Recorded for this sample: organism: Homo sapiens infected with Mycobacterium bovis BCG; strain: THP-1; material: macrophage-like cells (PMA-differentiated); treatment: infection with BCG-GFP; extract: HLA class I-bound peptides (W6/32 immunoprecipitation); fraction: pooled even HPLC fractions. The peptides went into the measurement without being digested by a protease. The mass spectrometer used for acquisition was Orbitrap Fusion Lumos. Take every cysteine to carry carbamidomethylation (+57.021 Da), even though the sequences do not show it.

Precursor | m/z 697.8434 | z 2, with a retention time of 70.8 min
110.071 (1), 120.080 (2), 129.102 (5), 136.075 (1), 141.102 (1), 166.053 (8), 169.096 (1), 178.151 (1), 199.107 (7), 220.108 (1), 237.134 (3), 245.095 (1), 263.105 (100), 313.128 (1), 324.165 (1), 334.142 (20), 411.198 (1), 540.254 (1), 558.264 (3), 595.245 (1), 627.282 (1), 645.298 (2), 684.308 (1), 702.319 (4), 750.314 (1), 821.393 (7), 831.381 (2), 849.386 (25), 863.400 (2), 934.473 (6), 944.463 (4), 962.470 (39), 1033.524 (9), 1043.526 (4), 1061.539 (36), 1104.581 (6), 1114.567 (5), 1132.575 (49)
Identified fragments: y1+ +M(+15.99) (166.05) | y2+ +P (263.11) | y3+ +A (334.14) | b2+ +VH (237.13) | b3+ +S (324.17) | b4+ +S (411.20) | b5+ +F (558.26) | b6+ +S (645.30) | b7+ +G (702.32) | b8+ +F (849.39) | b9+ +L (962.47) | b10+ +V (1061.54) | b11+ +A (1132.58) | y2-CH4SO+ (199.11) | y2-H2O+ (245.10) | b5-H2O+ (540.25) | b6-H2O+ (627.28) | b7-H2O+ (684.31) | b8-H2O+ (831.38) | b9-H2O+ (944.46) | b10-H2O+ (1043.53) | b11-H2O+ (1114.57) | a8+ (821.39) | a9+ (934.47) | a11+ (1104.58) | int AP-CO (141.10) | int AP (169.10) | imm H (110.07) | imm F (120.08)
Ranked matches:
1. VHSSFSGFLVAPM(+15.99) (prob. 0.99)
Modifications: oxidation on M13; Chemical formula: C64H95N15O18S; Calculated mass: 1393.6700 Da; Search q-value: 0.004; Measured neutral mass: 1393.672 Da